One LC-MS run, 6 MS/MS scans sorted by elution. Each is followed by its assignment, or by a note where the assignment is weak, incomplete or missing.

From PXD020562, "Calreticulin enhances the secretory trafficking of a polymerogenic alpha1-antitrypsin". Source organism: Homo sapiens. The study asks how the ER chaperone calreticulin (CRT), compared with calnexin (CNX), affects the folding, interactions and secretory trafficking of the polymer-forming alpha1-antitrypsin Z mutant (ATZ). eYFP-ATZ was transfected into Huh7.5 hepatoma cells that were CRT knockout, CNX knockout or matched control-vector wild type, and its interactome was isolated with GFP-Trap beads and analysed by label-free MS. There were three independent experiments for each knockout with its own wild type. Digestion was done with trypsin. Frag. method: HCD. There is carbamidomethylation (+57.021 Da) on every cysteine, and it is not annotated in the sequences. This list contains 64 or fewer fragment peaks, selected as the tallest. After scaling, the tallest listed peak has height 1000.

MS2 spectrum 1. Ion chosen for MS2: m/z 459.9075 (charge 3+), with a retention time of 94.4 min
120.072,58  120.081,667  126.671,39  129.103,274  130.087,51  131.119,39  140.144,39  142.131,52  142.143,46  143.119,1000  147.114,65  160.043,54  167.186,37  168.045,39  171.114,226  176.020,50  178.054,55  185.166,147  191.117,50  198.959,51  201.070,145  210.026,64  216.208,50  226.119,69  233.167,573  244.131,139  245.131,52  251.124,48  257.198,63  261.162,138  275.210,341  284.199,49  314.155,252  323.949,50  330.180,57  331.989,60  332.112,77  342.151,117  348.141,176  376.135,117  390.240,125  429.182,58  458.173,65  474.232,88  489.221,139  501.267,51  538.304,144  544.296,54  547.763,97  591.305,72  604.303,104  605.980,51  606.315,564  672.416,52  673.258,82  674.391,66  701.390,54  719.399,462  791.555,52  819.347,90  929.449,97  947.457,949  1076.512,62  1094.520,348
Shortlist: none found

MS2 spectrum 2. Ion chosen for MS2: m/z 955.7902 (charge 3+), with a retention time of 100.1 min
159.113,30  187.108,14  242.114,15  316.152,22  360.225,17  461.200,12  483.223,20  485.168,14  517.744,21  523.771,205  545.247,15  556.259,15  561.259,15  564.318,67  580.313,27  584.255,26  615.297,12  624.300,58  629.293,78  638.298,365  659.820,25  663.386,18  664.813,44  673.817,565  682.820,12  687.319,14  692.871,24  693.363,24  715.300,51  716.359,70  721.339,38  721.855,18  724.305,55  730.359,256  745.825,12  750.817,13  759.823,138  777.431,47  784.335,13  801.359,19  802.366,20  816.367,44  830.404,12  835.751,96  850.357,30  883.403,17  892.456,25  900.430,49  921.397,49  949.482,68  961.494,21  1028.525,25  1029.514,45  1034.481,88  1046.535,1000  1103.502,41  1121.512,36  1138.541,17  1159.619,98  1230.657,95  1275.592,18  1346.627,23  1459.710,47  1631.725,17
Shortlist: unidentified

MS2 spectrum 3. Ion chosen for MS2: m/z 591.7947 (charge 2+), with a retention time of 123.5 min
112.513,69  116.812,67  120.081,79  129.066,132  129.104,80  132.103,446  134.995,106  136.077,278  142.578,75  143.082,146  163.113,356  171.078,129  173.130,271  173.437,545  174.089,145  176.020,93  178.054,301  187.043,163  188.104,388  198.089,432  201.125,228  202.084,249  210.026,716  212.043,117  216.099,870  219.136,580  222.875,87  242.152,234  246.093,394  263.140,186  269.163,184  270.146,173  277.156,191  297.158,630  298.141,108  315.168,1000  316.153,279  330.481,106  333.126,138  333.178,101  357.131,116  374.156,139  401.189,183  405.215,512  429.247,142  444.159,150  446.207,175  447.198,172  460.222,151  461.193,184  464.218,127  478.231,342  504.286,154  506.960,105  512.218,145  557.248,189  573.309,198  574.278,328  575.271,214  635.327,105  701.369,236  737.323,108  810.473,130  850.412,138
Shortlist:
1) NTVYLQMNSL | firm
Modifications: none | Calculated mass: 1181.5751 Da | Precursor mass error: -0.2 ppm | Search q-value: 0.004 | Organism: Homo sapiens
Identified fragments:
ion	m/z
y1+	132.10
imm(Y)	136.08
internal-NS-CO	174.09
a2+	188.10
b2-H2O+	198.09
y2-H2O+	201.13
internal-NS	202.08
b2+	216.10
y2+	219.14
internal-LQ	242.15
internal-MN	246.09
internal-VY	263.14
internal-YL	277.16
b3-H2O+	297.16
b3-NH3+	298.14
b3+	315.17
y3-NH3+	316.15
internal-MNS	333.13
y3+	333.18
internal-YLQ	405.22
y4-H2O+	446.21
y4-NH3+	447.20
b4-H2O+	460.22
y4+	464.22
b4+	478.23
internal-VYLQ	504.29
b5-H2O+	573.31
b6-H2O+	701.37
b7+	850.41

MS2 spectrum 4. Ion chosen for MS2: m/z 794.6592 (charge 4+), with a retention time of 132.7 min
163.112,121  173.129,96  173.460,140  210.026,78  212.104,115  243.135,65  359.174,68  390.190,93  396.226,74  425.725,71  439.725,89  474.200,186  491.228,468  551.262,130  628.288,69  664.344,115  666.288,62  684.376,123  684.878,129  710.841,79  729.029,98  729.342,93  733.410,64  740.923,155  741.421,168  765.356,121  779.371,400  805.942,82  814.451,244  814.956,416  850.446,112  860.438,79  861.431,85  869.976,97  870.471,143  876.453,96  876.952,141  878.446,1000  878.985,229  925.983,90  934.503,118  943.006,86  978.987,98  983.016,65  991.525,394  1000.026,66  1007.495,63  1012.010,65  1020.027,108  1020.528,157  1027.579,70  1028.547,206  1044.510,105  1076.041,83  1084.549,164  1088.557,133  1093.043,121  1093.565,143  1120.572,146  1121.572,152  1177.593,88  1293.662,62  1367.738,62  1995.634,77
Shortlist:
1) MSQLKVSLELSVHSAEEIEGKVQGM[Oxidation]NVSK with an M+2 precursor | speculative
Identified fragments:
ion	m/z
y7++	390.19
y8++	439.73
y7+	779.37
b15++	805.94
y8-H2O+	860.44
y16++	861.43
b8-NH3+	870.47
y8+	878.45
b17-H2O++	925.98
b18-NH3++	983.02
b18++	991.53
b20-NH3++	1076.04
b20++	1084.55
y24++	1293.66

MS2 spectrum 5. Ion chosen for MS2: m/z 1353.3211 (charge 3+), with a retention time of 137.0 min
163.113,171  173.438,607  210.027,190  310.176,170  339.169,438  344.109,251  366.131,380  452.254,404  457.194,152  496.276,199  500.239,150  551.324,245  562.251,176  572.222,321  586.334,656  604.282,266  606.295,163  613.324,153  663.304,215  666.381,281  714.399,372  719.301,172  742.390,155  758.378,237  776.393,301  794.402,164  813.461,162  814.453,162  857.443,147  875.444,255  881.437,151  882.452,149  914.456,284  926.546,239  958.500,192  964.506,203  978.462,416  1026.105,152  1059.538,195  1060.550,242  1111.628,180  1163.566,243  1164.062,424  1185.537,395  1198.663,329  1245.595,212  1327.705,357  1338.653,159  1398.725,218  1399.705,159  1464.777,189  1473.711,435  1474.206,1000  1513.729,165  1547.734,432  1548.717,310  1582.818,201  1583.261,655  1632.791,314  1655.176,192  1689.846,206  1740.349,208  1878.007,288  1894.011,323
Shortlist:
1) YSDLTTLVAFPSSSVYPTKDEEN[Deamidated]NPLETEYGLSVYK | tentative
2) YSDLTTLVAFPSSSVYPTKDEENN[Deamidated]PLETEYGLSVYK | speculative
Localization is not certain.
Organism: Homo sapiens
Identified fragments (first sequence):
ion	m/z
y2+	310.18
b3+	366.13
y4+	496.28
b5-H2O+	562.25
b6-H2O+	663.30
y6+	666.38
b7-H2O+	776.39
b7+	794.40
b8-H2O+	875.44
y8+	958.50
b9+	964.51
y9+	1059.54
y9+ isotope	1060.55
y20++	1164.06
y21++	1245.60
y23++	1338.65
y12+	1398.73
y26++	1474.21
y27++	1547.73
y28++	1583.26
y29++	1632.79

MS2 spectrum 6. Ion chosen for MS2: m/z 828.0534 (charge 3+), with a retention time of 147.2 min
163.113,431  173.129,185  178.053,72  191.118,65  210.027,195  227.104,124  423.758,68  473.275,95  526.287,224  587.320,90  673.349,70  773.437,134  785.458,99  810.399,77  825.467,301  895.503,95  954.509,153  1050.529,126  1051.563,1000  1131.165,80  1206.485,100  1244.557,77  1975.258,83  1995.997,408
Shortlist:
1) HVSTSSDEGSPSASTPM[Oxidation]INKTGFK with an M+1 precursor | tentative
2) GNAESQHVEHEFYGEKHASLGR | speculative
The fragments do not clearly separate these candidates.
Identified fragments (first sequence):
ion	m/z
y9++	526.29
y8+	954.51
y9+	1051.56